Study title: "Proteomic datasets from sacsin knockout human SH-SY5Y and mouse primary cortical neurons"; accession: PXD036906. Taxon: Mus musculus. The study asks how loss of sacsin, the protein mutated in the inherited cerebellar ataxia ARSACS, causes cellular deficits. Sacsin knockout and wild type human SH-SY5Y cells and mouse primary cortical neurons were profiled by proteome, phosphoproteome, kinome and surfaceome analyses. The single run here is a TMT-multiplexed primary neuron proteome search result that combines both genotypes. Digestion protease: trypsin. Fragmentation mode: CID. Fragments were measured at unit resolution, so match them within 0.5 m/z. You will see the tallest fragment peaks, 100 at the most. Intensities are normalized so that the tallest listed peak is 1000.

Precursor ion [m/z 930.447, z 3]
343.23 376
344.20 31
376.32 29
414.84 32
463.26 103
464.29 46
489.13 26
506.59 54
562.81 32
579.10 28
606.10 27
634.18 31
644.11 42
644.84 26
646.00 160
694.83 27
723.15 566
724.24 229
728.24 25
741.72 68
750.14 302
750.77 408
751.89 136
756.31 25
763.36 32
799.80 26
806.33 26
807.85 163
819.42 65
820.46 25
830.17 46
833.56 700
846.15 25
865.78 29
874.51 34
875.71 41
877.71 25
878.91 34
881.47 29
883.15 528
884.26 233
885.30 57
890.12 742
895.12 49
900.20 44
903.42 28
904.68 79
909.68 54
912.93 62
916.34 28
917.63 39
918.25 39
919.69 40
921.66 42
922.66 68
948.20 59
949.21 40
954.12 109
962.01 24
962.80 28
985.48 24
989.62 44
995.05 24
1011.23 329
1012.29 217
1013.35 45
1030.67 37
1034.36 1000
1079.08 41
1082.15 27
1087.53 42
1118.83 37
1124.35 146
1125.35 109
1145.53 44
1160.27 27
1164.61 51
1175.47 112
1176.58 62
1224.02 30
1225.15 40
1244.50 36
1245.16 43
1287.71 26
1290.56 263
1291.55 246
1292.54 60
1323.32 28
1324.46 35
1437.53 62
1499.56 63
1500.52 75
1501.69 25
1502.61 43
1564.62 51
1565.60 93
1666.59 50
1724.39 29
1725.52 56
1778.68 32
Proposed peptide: [+229.1629]-LPPPPPPSYDPDYIQC[+57.0215]PYC[+57.0215]QR
Confidence: near certain, 99%
Other possibilities: -
Modifications: a TMT 6/10/11-plex tag on the N-terminus, carbamidomethylation on C16 and carbamidomethylation on C19
Formula: C124[13C]4H186N29[15N]O36S2
Calculated monoisotopic mass: 2788.3192 Da
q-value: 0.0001
From protein: Zinc finger C2HC domain-containing protein 1A (Zc2hc1a, Q8BJH1)
Organism: Mus musculus
Fragment matches:
1034.36	b16²⁺
890.12	b14²⁺
833.56	b13²⁺
723.15	y5
883.15	y6
750.77	y11²⁺
343.23	b1
1011.23	y7
1290.56	b10
1291.55	b10 M+1
884.26	y6 M+1
724.24	y5 M+1
1012.29	y7 M+1
807.85	y12²⁺
646.00	b10²⁺
1124.35	y8
1175.47	b9 or y19²⁺
954.12	b15²⁺
1125.35	y8 M+1
1499.56	y11
1502.61	b12
644.11	y9²⁺
1778.68	b14
634.18	b4
1224.02	y20²⁺